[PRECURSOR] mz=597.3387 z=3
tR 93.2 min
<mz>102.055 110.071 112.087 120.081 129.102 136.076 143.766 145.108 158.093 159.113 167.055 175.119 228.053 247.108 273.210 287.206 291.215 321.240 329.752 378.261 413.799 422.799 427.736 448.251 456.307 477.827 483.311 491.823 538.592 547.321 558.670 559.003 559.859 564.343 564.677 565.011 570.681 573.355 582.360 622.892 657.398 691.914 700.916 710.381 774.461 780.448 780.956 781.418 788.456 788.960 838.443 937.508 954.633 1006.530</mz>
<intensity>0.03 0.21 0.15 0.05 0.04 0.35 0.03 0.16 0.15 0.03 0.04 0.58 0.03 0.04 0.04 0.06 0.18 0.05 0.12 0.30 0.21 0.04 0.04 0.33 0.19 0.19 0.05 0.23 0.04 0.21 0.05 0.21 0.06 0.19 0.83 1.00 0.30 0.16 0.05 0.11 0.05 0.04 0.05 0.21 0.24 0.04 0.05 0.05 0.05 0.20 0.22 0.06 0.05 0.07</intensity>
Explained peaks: 175.119 = y1 +R, 448.251 = y4 +SSV, 547.321 = y5 +V, 710.381 = y6 +Y, 781.418 = y7 +A, 838.443 = y8 +G, 937.508 = y9 +V, 287.206 = b2^2+ +[iTRAQ4plex]-RK[iTRAQ4plex], 158.093 = y1-17, 1006.530 = y10-98, 378.261 = b4-98^2+, 456.307 = b6-98^2+, 491.823 = b7-98^2+, 573.355 = b8-98^2+, 622.892 = b9-98^2+, 564.677 = parent-98^3+, 112.087 = imm R-17, 136.076 = imm Y, 145.108 = tag ion, 565.011 = parent-98^3+ isotope
Putative IDs:
- [iTRAQ4plex]-RK[iTRAQ4plex]LS[Phospho]VGAYVSSVR (99%)
Modifications: an iTRAQ 4-plex tag on the N-terminus, an iTRAQ 4-plex tag on K2 and phosphorylation on S4
Elemental formula: C70[13C]6H133N22[15N]2O23P
Precursor error: +4.9 ppm
Bond coverage: 8 of 12
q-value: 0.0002
Taxon: Mus musculus
Measured neutral mass: 1788.994 Da
Order taken from the database: R1-K2, L3-S4, S10-V12

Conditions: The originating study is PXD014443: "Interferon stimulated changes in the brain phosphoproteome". Sample source (organism): Mus musculus. Sample conditions: material: primary astrocytes; extract: singly phosphorylated peptides; fraction: 2. The digest was prepared with trypsin. Note that the instrument was Q Exactive.